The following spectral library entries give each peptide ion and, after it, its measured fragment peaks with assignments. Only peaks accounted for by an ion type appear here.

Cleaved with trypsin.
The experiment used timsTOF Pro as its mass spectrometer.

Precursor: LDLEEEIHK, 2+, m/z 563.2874
m/z: 284.167 Int.: 222 [y2]
m/z: 440.224 Int.: 105 [y7-H2O^2]
m/z: 449.233 Int.: 94 [y7^2]
m/z: 471.242 Int.: 94 [b4]
m/z: 526.301 Int.: 196 [y4]
m/z: 655.329 Int.: 964 [y5]
m/z: 766.370 Int.: 413 [y6-H2O]
m/z: 784.376 Int.: 999 [y6]
m/z: 897.453 Int.: 598 [y7]
m/z: 1012.478 Int.: 524 [y8]
m/z: 1013.489 Int.: 646 [y8 13C]
ID confidence: near certain